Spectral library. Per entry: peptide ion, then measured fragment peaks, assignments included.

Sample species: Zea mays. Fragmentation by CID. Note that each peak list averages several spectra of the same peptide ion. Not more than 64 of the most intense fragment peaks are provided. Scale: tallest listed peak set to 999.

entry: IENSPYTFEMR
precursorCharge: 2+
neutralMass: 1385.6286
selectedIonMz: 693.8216
mz_values: [215.14, 243.13, 306.16, 357.17, 435.20, 444.20, 472.21, 582.26, 683.31, 685.30, 846.37, 926.40, 943.43, 1030.46, 1127.48, 1144.50, 1256.52, 1273.54]
intensity_values: [221, 273, 146, 160, 96, 155, 164, 178, 297, 171, 229, 75, 999, 338, 97, 485, 86, 124]
label: ["a_2", "b_2", "y_2", "b_3", "y_3", "b_4", "y_7^2", "y_4", "y_5", "parent-17^2", "y_6", "y_7-17", "y_7", "y_8", "y_9-17", "y_9", "y_10-17", "y_10"]
Assignment confidence: 0.99

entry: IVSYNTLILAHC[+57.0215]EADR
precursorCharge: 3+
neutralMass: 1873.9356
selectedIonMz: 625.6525
mz_values: [213.15, 243.12, 278.11, 296.12, 360.11, 388.12, 475.19, 491.22, 508.27, 513.22, 514.21, 536.31, 537.32, 540.75, 546.20, 549.24, 561.26, 575.28, 576.27, 579.27, 589.25, 607.34, 610.26, 614.26, 621.33, 644.31, 650.25, 674.34, 675.32, 692.34, 696.30, 706.41, 706.85, 707.34, 708.28, 725.29, 726.29, 726.35, 743.31, 787.30, 788.30, 788.37, 795.37, 810.47, 819.38, 831.89, 835.46, 856.39, 858.34, 877.41, 881.92, 882.43, 886.40, 894.44, 950.48, 954.40, 971.42, 1005.46, 1018.49, 1023.48, 1065.52, 1084.52, 1086.45, 1152.54]
intensity_values: [267, 236, 173, 231, 174, 162, 286, 225, 214, 359, 258, 255, 162, 173, 228, 184, 225, 205, 162, 267, 170, 625, 228, 360, 159, 257, 173, 160, 188, 250, 559, 197, 248, 339, 188, 242, 333, 164, 854, 555, 229, 223, 719, 233, 337, 999, 284, 356, 920, 155, 167, 247, 275, 634, 228, 170, 865, 221, 156, 748, 235, 445, 304, 460]
label: ["b_2", null, null, null, null, null, null, null, null, null, null, null, null, null, null, null, null, null, null, null, null, null, null, null, null, null, "y_5", null, null, null, null, null, "y_12^2", "y_12^2 isotope", null, null, null, null, null, "y_6", "y_6 isotope", "y_13^2", null, null, null, "y_14^2", null, null, "y_7", null, null, null, null, null, null, "y_8-17", "y_8", null, null, null, null, "y_9", null, null]
Assignment confidence: 0.99